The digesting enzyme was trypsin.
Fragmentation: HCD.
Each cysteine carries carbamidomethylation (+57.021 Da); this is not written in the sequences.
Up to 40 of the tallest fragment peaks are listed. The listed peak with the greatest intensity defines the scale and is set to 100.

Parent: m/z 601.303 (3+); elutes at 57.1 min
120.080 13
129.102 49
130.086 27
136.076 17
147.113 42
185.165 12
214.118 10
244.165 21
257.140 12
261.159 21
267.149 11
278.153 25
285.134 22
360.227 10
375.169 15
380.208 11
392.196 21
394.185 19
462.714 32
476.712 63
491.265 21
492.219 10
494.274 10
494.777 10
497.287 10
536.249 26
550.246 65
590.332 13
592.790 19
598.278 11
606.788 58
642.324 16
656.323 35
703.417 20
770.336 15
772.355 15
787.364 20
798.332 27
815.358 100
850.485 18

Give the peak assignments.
{"120.080": "imm. F", "129.102": "y1-H2O", "130.086": "y1-NH3", "136.076": "imm. Y", "147.113": "y1", "214.118": "internal-VN", "257.140": "internal-HF-CO", "261.159": "internal-FL", "278.153": "y2", "285.134": "internal-HF", "360.227": "internal-FLV", "375.169": "y3-NH3", "392.196": "y3", "476.712": "b6²⁺", "491.265": "y4", "492.219": "b3", "494.274": "y8²⁺", "494.777": "y8²⁺ isotope", "497.287": "internal-HFLV", "550.246": "b7²⁺", "590.332": "y5", "598.278": "b8-NH3²⁺", "606.788": "b8²⁺", "656.323": "b9²⁺", "703.417": "y6", "787.364": "a5", "798.332": "b5-NH3", "815.358": "b5", "850.485": "y7"}

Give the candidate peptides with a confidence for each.
(carb)-YREWHHFLVVNMK (prob. 0.99)